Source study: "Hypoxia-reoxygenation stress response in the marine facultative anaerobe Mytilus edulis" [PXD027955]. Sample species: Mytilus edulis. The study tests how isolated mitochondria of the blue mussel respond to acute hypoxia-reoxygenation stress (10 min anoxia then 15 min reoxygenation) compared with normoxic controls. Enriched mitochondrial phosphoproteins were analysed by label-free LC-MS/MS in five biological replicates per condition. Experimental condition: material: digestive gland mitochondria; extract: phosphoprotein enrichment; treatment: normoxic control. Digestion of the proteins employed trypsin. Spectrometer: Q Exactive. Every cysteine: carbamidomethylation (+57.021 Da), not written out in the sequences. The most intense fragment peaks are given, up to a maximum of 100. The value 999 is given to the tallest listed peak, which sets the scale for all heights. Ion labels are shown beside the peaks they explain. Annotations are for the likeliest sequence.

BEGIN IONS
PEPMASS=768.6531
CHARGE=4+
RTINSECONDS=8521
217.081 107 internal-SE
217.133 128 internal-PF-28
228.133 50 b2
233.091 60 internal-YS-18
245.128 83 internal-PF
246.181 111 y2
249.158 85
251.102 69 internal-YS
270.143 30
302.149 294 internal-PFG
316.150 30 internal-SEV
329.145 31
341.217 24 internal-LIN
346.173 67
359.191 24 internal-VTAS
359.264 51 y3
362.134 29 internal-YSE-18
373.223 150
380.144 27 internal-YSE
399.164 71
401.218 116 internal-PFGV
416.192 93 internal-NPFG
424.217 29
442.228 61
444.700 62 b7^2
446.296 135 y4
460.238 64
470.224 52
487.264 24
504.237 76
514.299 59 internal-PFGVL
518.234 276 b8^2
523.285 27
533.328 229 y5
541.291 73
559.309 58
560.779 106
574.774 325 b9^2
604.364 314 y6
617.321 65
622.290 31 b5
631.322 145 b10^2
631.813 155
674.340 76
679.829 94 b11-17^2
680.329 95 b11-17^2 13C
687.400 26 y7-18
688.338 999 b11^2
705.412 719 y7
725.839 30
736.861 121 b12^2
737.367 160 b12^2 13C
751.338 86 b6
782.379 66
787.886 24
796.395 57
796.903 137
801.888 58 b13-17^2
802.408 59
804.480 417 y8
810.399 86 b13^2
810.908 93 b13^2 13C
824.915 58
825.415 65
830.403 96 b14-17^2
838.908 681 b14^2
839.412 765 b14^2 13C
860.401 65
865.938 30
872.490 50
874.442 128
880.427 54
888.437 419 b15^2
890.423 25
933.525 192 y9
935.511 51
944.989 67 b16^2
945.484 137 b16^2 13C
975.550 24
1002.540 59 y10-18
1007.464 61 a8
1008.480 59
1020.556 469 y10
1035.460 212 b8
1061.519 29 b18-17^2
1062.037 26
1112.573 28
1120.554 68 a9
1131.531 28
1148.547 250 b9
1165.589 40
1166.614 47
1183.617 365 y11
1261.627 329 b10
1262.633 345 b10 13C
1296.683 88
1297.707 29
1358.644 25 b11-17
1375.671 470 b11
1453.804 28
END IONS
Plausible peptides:
  INQEHEHFLINPFGVLYSEVTASSLVK (confidence 99%)
Molecular formula: C141H215N35O42
Monoisotopic mass: 3070.5764 Da
Mass error: +2.2 ppm
Share of listed intensity explained: 81%
Bonds covered: 22 of 26
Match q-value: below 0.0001
From protein: ADD (MEDL_12448, A0A8S3QPR8)
Order taken from the database: I1-N2, Q3-H5, V26-K27